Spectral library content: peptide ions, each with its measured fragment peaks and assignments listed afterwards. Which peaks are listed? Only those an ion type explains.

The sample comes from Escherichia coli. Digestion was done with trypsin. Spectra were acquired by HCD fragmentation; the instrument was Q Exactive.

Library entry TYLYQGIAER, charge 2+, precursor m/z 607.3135
84.0446: 0.12 = immonium E-H2O | 86.0967: 0.61 = immonium L/I | 101.0711: 0.15 = immonium Q
102.0550: 0.07 = immonium E | 136.0756: 0.42 = immonium Y | 158.0925: 0.08 = y1-NH3
175.1189: 0.30 = y1 | 237.1230: 1.00 = a2 | 265.1179: 0.48 = b2
375.2000: 0.06 = y3 | 378.2008: 0.06 = b3 | 545.3036: 0.21 = y5
656.3379: 0.07 = y6-NH3 | 673.3619: 0.19 = y6 | 836.4249: 0.33 = y7
949.5082: 0.27 = y8
ID confidence: 99%

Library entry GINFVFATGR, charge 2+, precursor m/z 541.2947
86.0966: 1.00 = immonium L/I | 87.0555: 0.14 = immonium N | 120.0807: 0.89 = immonium F
143.1177: 0.52 = a2 | 158.0926: 0.06 = y1-NH3 | 159.0763: 0.08 = int TG
171.1126: 0.14 = b2 | 175.1188: 0.24 = y1 | 234.1237: 0.15 = int NF-CO
262.1184: 0.09 = int NF | 285.1554: 0.16 = b3 | 316.1609: 0.06 = y3-NH3
361.1866: 0.05 = int NFV | 404.2264: 0.12 = y4 | 551.2933: 0.36 = y5
650.3623: 0.22 = y6 | 797.4314: 0.06 = y7 | 911.4680: 0.07 = y8
ID confidence: 99%

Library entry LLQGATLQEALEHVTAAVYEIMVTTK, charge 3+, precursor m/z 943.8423
199.1803: 1.00 = a2 | 227.1752: 0.38 = b2 | 230.1133: 0.12 = int GAT
242.1496: 0.37 = int LQ | 248.1608: 0.26 = y2 | 257.1243: 0.21 = int QGA
293.1126: 0.16 = int YE | 299.1716: 0.11 = int LQG | 325.1851: 0.21 = int TLQ-H2O
343.1962: 0.17 = int TLQ | 349.2077: 0.53 = y3 | 355.2332: 0.15 = b3
406.1972: 0.12 = int YEI | 448.2760: 0.31 = y4 | 579.3174: 0.41 = y5
692.4019: 0.21 = y6 | 821.4394: 0.21 = y7 | 984.5059: 0.39 = y8
1083.5673: 0.14 = y9 | 1154.6068: 0.20 = y10 | 1174.1138: 0.14 = y21++
1225.6516: 0.17 = y11 | 1238.1476: 0.20 = y23++ | 1293.6642: 0.14 = y24-NH3++
1326.6976: 0.52 = y12 | 1425.7568: 0.22 = y13 | 1562.8196: 0.25 = y14
1691.8691: 0.11 = y15
ID confidence: 99%